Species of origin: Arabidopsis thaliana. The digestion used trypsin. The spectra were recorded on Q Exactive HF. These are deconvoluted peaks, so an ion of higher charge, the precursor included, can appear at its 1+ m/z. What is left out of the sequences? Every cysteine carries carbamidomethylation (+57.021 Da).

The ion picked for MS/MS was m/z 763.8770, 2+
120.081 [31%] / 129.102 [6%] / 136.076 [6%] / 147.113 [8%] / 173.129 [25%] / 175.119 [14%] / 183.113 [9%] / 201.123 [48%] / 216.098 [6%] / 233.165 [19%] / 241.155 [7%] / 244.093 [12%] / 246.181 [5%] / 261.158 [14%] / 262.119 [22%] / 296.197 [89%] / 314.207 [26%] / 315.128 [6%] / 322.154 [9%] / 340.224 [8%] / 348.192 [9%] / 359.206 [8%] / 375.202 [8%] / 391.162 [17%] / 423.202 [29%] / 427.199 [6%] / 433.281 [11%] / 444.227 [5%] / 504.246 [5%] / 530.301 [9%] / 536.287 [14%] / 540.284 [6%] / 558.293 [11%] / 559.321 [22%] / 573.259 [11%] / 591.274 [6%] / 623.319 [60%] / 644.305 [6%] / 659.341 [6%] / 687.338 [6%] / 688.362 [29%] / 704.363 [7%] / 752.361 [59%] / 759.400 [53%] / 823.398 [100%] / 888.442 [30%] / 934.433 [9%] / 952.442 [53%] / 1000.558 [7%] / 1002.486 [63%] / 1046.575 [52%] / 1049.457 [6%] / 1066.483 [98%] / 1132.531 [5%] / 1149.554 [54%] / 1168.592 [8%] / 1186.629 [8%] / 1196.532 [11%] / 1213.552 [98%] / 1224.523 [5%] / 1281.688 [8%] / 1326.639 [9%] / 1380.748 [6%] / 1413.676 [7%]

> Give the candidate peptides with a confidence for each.
1. LSIFNEAESLTM[Oxidation]R	0.99

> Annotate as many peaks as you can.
{"175.119": "y1", "322.154": "y2", "423.202": "y3", "536.287": "y4", "623.319": "y5", "752.361": "y6", "823.398": "y7", "952.442": "y8", "1066.483": "y9", "1213.552": "y10", "1326.639": "y11", "1413.676": "y12", "201.123": "b2", "314.207": "b3", "704.363": "b6", "359.206": "y3-CH4SO", "559.321": "y5-CH4SO", "688.362": "y6-CH4SO", "759.400": "y7-CH4SO", "888.442": "y8-CH4SO", "934.433": "y8-H2O", "1002.486": "y9-CH4SO", "1049.457": "y9-NH3", "1149.554": "y10-CH4SO", "1196.532": "y10-NH3", "183.113": "b2-H2O", "296.197": "b3-H2O", "558.293": "b5-NH3", "687.338": "b6-NH3", "173.129": "a2", "216.098": "NE-CO internal", "233.165": "IF-CO internal", "244.093": "NE internal", "261.158": "IF internal", "262.119": "FN internal", "315.128": "NEA internal", "348.192": "SIF internal", "375.202": "IFN internal", "391.162": "FNE internal", "504.246": "IFNE internal", "120.081": "Imm-F"}

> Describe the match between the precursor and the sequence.
Calculation gives m/z 763.8796, hence an error of -3.4 ppm.